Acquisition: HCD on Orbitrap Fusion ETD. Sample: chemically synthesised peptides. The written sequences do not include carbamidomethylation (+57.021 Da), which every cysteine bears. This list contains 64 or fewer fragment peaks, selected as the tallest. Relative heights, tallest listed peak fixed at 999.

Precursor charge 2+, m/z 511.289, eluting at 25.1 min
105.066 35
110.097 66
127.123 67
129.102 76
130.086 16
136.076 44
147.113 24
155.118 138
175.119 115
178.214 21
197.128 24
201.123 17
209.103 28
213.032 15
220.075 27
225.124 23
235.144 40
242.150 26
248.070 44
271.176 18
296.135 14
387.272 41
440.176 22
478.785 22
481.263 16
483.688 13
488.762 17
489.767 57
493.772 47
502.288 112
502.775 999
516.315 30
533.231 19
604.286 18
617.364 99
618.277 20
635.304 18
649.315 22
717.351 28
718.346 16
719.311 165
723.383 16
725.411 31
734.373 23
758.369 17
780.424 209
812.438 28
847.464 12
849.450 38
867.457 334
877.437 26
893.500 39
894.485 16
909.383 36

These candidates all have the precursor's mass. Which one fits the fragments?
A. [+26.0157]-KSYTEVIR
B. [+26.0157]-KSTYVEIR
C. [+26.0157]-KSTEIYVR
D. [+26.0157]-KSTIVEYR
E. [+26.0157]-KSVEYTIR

A - [+26.0157]-KSYTEVIR. Count of matched b and y ions: 11 for A, 8 for B, 6 for C, 6 for D and 7 for E.

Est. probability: 0.90
Annotated peaks: a1 127.123 | imm Y 136.076 | b1 155.118 | y1 175.119 | b2-NH3 225.124 | b2 242.150 | y2-NH3 271.176 | y3 387.272 | p-H2O²⁺ 502.288 | p-NH3²⁺ 502.775 | y4 516.315 | y5 617.364 | b5-NH3 618.277 | b5 635.304 | b6-NH3 717.351 | b6 734.373 | y6 780.424 | b7 847.464 | y7-H2O 849.450 | y7 867.457